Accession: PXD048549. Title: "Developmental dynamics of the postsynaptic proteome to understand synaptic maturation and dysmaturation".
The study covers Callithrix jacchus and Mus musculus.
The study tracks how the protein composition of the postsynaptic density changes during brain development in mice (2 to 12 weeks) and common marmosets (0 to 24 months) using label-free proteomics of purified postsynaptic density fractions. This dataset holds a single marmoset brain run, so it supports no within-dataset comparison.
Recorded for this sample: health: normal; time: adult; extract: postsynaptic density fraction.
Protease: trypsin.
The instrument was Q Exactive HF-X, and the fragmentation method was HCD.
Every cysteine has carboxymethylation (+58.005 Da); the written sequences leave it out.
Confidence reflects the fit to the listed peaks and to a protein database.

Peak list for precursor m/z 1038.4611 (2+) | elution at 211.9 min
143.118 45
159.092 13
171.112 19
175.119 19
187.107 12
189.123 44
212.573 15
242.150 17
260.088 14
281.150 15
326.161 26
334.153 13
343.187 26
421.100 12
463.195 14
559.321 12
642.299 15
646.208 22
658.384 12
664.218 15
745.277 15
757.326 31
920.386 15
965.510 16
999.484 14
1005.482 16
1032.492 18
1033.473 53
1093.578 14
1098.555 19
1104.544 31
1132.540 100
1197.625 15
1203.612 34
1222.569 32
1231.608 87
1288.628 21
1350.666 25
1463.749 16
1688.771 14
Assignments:
  281.15 y2 +VY
  343.19 b2 +WR
  642.30 b5 +PSD
  757.33 b6 +D
  920.39 b7 +Y
  1033.47 b8 +L
  1132.54 b9 +V
  1231.61 b10 +V
  1288.63 b11 +G
  326.16 b2-NH3
  1005.48 a8
  1104.54 a9
  1203.61 a10
  187.11 int. SV
  260.09 int. SDG
  421.10 int. GCSD
  159.09 W immonium
Suggested sequence: WRPSDDYLVVGCSDGSVY [high]
PTMs: only the fixed ones
Theoretical neutral mass: 2074.8942 Da
Precursor mass error: +6.5 ppm
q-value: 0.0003
Protein match: WD repeat-containing protein 7 (WDR7, U3CN20)
Taxon: Callithrix jacchus
Precursor neutral mass: 2074.908 Da
Order not fixed by the main ion series: W1-R2, P3-D5, C12-S16, V17-Y18